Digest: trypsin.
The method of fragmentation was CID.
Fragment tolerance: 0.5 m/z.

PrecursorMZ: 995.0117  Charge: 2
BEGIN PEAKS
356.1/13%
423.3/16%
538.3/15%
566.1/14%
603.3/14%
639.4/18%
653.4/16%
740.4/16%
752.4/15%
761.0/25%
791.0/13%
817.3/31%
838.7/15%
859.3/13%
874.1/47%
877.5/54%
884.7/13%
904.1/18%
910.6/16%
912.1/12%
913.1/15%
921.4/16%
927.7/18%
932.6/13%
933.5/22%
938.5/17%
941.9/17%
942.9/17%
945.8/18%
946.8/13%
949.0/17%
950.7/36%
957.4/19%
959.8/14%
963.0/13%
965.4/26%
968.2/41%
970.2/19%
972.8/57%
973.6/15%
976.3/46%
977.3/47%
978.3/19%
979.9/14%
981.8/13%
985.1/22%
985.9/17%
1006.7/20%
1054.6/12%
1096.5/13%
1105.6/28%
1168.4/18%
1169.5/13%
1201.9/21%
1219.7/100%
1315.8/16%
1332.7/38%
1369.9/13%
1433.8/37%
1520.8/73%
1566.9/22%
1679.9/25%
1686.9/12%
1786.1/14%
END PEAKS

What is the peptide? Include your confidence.
IEILSTINVEHSDDLYK 99%

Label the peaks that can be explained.
423.3 y3
653.4 y5
740.4 y6
877.5 y7
1006.7 y8
1105.6 y9
1219.7 y10
1332.7 y11
1433.8 y12
1520.8 y13
761.0 y13++
817.3 y14++
874.1 y15++
938.5 y16++
884.7 b8
1566.9 b14
1679.9 b15
639.4 b6-H2O
538.3 y4 or b5-H2O

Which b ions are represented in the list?
b8, b14 and b15.

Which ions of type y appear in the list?
y3, y5, y6, y7, y8, y9, y10, y11, y12, y13, y14, y15 and y16.